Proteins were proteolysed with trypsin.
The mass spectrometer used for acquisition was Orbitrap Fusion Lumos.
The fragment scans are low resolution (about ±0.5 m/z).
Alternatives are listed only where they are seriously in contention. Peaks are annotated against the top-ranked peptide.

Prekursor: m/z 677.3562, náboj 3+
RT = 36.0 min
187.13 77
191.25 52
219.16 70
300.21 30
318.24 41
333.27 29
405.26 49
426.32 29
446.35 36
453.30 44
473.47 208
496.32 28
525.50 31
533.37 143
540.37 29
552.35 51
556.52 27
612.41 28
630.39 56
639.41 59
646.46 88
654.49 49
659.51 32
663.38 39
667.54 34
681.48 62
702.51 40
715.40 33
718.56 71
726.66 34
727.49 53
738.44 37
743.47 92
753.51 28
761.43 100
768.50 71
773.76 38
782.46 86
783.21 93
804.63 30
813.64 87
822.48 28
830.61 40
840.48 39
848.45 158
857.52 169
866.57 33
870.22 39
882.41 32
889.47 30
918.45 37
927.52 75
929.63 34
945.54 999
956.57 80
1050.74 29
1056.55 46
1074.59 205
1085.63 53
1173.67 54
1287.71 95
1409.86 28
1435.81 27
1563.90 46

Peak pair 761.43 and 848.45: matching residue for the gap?
Subtraction gives 87.02, which matches the residue mass of serine (S) (87.03).

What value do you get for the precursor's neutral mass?
Neutral mass = 3 × (m/z − 1.00728) = 2029.047 Da.

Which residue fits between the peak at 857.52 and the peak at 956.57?
The residue mass of valine (V) is 99.07, which matches the gap of 99.05.

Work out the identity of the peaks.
[(191.25, "a2"), (219.16, "b2"), (300.21, "b3-H2O"), (318.24, "b3"), (333.27, "y3"), (405.26, "b4"), (446.35, "y4"), (473.47, "y9²⁺"), (533.37, "y5"), (612.41, "b7-H2O"), (630.39, "b7"), (646.46, "y6"), (743.47, "b8"), (761.43, "y7"), (813.64, "y16²⁺"), (848.45, "y8"), (857.52, "b9"), (927.52, "y9-H2O"), (945.54, "y9"), (956.57, "b10"), (1056.55, "y10-H2O"), (1074.59, "y10"), (1085.63, "b11"), (1173.67, "y11"), (1287.71, "y12")]

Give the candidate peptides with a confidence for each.
AFVSPAGINVEPSDISLASR
Match confidence: 99%